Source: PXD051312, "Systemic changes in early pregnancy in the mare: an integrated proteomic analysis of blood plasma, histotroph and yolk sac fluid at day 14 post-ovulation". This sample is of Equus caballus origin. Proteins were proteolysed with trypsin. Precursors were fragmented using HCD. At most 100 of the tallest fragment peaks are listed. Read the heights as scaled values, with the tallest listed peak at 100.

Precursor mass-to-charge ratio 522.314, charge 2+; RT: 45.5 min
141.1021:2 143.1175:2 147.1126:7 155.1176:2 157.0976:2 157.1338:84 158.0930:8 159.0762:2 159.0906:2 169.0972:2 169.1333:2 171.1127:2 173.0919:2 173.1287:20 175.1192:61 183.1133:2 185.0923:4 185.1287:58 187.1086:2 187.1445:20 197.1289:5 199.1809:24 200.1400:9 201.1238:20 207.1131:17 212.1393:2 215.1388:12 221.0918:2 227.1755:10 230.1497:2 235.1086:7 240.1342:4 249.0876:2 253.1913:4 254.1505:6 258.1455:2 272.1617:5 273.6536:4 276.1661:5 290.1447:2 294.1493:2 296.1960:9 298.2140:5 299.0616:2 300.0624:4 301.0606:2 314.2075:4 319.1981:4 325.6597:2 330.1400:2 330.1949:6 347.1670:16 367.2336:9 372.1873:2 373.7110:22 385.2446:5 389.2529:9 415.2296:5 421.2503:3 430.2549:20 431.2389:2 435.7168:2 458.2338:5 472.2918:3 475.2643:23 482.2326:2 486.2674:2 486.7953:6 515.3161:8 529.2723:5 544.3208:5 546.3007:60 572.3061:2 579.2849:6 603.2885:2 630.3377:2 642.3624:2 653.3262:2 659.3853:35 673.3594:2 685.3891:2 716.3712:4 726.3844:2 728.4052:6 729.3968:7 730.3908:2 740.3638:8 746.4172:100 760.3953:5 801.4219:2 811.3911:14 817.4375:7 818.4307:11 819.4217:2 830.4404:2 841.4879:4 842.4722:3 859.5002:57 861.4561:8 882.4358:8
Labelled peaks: y(1) 175.1192; y(2) 290.1447; y(3) 347.1670; y(4) 475.2643; y(5) 546.3007; y(5)^2+ 273.6536; y(6) 659.3853; y(6)^2+ 330.1949; y(7) 746.4172; y(7)^2+ 373.7110; y(8) 859.5002; y(8)^2+ 430.2549; y(9)^2+ 486.7953; b(2) 185.1287; b(3) 298.2140; b(4) 385.2446; y(1)-NH3 158.0930; y(3)-NH3 330.1400; y(4)-NH3 458.2338; y(5)-NH3 529.2723; y(6)-NH3 642.3624; y(7)-H2O 728.4052; y(7)-NH3 729.3968; y(8)-H2O 841.4879; y(8)-NH3 842.4722; y(8)-H2O^2+ 421.2503; b(4)-H2O 367.2336; a(2) 157.1338; internal LS-CO 173.1287; internal LS-H2O 183.1133; internal LL-CO 199.1809; internal AK 200.1400; internal LS 201.1238; internal LL 227.1755; internal SLA-H2O 254.1505; internal SLA 272.1617; internal LLS-H2O 296.1960; internal LLS 314.2075; internal AKGD 372.1873
Possible sequences:
* ALLSLAKGDR: very high
Mods: none
Share of listed intensity explained: 74%
Bond coverage: 9 of 9
Neutral mass: 1042.613 Da